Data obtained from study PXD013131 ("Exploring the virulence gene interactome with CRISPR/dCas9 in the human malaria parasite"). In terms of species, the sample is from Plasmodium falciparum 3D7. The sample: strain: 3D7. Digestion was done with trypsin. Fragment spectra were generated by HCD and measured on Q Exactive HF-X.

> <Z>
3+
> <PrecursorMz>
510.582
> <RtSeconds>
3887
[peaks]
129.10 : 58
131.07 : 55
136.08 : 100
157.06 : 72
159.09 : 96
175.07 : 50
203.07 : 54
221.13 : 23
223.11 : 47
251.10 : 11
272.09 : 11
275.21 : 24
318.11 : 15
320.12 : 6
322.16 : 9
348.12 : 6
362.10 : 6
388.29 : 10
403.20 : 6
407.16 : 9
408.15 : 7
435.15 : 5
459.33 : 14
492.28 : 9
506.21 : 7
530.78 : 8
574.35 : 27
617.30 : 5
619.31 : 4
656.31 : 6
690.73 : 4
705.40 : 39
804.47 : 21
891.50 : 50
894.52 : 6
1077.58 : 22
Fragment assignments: 275.21 -> y2+, 388.29 -> y3+, 459.33 -> y4+, 574.35 -> y5+, 705.40 -> y6+, 804.47 -> y7+, 891.50 -> y8+, 1077.58 -> y9+, 203.07 -> b2+, 129.10 -> y1-H2O+, 530.78 -> y9-NH3++, 272.09 -> b3-H2O+, 435.15 -> b4-H2O+, 175.07 -> a2+, 223.11 -> int SY-CO, 251.10 -> int SY, 318.11 -> int MDA, 136.08 -> immonium Y, 159.09 -> immonium W
Sequences that fit:
1. SDSYWSVMDALKK: 99%
Bond coverage: 9 of 12
Protein: Rhoptry neck protein 3 (PF3D7_1252100, Q8I4R5)
Location: 185-197
Species: Plasmodium falciparum
Order not fixed by the main ion series: S1-D2, S3-Y4